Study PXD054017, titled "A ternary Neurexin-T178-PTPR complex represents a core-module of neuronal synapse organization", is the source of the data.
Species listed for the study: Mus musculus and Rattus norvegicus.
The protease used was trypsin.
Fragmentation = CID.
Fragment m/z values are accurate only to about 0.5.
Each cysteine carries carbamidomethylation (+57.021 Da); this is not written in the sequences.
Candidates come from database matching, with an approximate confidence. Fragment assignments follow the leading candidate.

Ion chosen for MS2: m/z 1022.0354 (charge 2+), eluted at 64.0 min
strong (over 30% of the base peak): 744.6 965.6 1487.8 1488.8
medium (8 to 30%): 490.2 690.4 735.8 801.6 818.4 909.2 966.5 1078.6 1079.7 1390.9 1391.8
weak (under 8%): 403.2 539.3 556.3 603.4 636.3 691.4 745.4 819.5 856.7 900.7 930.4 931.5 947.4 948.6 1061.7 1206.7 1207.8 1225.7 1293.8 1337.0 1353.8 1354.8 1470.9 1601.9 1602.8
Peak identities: 403.2 [y4], 490.2 [y5 +S], 603.4 [y6 +L], 690.4 [y7 +S], 818.4 [y8 +Q], 1206.7 [y11 +QIF], 1293.8 [y12 +S], 1390.9 [y13 +P], 1487.8 [y14 +P], 744.6 [y14 2+], 1601.9 [y15 +N], 801.6 [y15 2+], 909.2 [y17 2+ +SQ], 556.3 [b5], 1225.7 [b11], 1353.8 [b12 +Q], 1470.9 [y14-NH3], 856.7 [y16-H2O 2+], 539.3 [b5-NH3], 636.3 [b6-NH3], 965.6 [y9 or b9], 1078.6 [y10 or b10], 691.4 [y7 isotope], 1354.8 [b12 isotope], 1391.8 [y13 isotope], 1488.8 [y14 isotope], 1602.8 [y15 isotope]
Best match: LLSQNPPSQIFQSLSGNGR [99%]
Elemental formula: C88H143N27O29 | Precursor error: +0.9 ppm | Cleavages seen: 11 of 18 | Measured neutral mass: 2042.056 Da | Stretches of unproven order: S3-Q4, Q9-F11, G16-R19